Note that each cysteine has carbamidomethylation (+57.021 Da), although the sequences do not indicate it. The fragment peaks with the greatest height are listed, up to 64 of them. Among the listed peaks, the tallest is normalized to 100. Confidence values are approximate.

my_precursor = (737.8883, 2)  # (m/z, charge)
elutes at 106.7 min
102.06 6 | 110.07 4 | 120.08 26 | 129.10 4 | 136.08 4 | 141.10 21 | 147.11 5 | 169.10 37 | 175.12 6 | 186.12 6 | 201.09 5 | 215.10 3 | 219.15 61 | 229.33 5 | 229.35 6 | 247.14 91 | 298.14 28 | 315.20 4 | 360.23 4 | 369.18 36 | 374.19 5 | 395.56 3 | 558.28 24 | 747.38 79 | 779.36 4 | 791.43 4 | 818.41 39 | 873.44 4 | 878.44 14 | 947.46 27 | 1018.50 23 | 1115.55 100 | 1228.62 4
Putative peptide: VFLPAEAPAFGAER - secure, 99%
Modifications: none; Chemical formula: C69H103N17O19; Mass error: +0.3 ppm; Intensity explained: 90%; Bonds covered: 7 of 13; Organism: Caenorhabditis elegans; Measured neutral mass: 1473.762 Da; Residues the ladder does not order: V1-F2, P8-E13
Assignments: 1115.55 (y_11); 247.14 (b_2); 747.38 (y_7); 219.15 (a_2); 818.41 (y_8); 169.10 (int. PA); 369.18 (int. PAEA); 298.14 (int. PAE); 947.46 (y_9); 120.08 (immonium F); 558.28 (y_11²⁺); 1018.50 (y_10); 141.10 (int. PA-CO); 175.12 (y_1); 102.06 (immonium E); 374.19 (y_7²⁺); 201.09 (int. AE); 1228.62 (y_12); 360.23 (b_3)

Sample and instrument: Derived from Caenorhabditis elegans. The sample: material: whole animals, neuronal proteins labelled by TurboID; genotype: pan-neuronal pkc-1(A160E) gain of function; pan-neuronal TurboID; time: young adult; extract: streptavidin-enriched proteins, total peptides. Proteolysis: trypsin. Which instrument and fragmentation? Q Exactive HF and HCD.